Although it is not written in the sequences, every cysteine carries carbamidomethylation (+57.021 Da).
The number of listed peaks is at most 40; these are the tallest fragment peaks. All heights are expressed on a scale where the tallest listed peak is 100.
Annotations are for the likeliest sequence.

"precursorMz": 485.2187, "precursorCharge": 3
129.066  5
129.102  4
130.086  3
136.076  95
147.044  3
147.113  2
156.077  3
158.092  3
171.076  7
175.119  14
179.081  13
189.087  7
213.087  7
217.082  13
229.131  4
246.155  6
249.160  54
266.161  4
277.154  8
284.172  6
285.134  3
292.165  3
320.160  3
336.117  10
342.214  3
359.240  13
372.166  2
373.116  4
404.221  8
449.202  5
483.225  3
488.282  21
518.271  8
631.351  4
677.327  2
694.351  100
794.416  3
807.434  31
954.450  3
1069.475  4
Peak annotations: 136.08: imm(Y); 217.08: b2; 518.27: y4; 189.09: a2; 284.17: y2; 266.16: y2-18; 631.35: y5; 373.12: internal PDC; 1069.48: y8; 129.10: y1-18; 954.45: y7; 794.42: y6; 130.09: y1-17; 372.17: internal SFH; 147.11: y1
Sequence: TDAPDCYLSFHK - firm, 99%
Chemical formula: C64H92N16O21S; Precursor error: -0.1 ppm; Bonds covered: 8 of 11; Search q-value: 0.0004; Stretches of unproven order: T1-D2, A3-P4, S9-F10

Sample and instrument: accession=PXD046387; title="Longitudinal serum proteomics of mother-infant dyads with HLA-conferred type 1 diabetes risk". Sample from Homo sapiens. The sample: material: serum; clinical group: HLA-conferred type 1 diabetes risk. Protease: trypsin. Acquisition details: instrument Q Exactive HF, fragmentation HCD.